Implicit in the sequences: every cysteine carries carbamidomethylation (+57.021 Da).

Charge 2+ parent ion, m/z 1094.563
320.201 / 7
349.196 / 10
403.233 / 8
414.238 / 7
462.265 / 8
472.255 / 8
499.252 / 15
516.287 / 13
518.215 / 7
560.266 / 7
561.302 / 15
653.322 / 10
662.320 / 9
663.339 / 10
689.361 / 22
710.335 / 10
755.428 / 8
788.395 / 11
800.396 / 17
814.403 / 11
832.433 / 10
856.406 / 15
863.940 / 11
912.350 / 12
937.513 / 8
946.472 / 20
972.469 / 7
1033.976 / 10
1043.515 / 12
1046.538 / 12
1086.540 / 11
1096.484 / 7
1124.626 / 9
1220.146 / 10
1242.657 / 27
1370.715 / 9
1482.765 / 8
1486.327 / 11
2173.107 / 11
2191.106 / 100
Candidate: ASAFALQEQPVVN[+0.9840]AVIDDATK
How sure: 0.75
Lower-ranked matches: none of these 0.25
Observed mass: 2187.111 Da
Marked peaks: [(403.233, "int(AFAL)"), (499.252, "int(LQEQ)"), (561.302, "b6"), (689.361, "b7"), (800.396, "b8-H2O"), (832.433, "y8"), (1043.515, "b10"), (1046.538, "y10"), (1242.657, "y12"), (1370.715, "y13")]

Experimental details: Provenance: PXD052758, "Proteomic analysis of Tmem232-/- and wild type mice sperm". The sample is from Mus musculus. Sample details: material: sperm from caudal epididymis; time: 8 weeks old; multiplexed genotypes: Tmem232 knockout and wild type. The protease here was trypsin. Recorded on timsTOF Pro. Fragment peaks have been charge-reduced to 1+ wherever their charge could be determined.